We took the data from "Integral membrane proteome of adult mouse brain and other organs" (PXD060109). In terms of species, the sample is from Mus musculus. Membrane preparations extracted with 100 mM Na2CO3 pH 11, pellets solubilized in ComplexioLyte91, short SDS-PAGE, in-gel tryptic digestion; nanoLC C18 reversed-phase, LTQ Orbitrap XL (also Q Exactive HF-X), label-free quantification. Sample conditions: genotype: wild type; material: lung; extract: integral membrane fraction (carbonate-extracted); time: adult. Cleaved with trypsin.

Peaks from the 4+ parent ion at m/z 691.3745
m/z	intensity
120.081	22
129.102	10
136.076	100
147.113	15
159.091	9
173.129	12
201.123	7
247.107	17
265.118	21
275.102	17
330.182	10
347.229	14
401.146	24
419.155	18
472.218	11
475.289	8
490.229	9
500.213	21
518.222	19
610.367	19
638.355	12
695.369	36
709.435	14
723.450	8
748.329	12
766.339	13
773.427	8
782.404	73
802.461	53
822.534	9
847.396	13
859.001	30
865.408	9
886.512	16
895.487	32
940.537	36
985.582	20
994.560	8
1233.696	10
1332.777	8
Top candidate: EYGSVFTVYLGSRPVIVLSGYQTVK (90%)
Molecular formula: C129H200N30O37 | Mass error: -0.1 ppm | Intensity explained: 70% | Organism: Mus musculus
Explained peaks: imm F = 120.081; y1-H2O = 129.102; imm Y = 136.076; y1 = 147.113; TV-CO internal = 173.129; TV internal = 201.123; a2 = 265.118; b2-H2O = 275.102; y3 = 347.229; b4-H2O = 419.155; y4 = 475.289; b5-H2O = 518.222; y5 = 638.355; y6 = 695.369; b7-H2O = 766.339; y7 = 782.404; y15^2+ = 802.461; y16^2+ = 859.001; b8-H2O = 865.408; y8 = 895.487; y17^2+ = 940.537; y9 = 994.560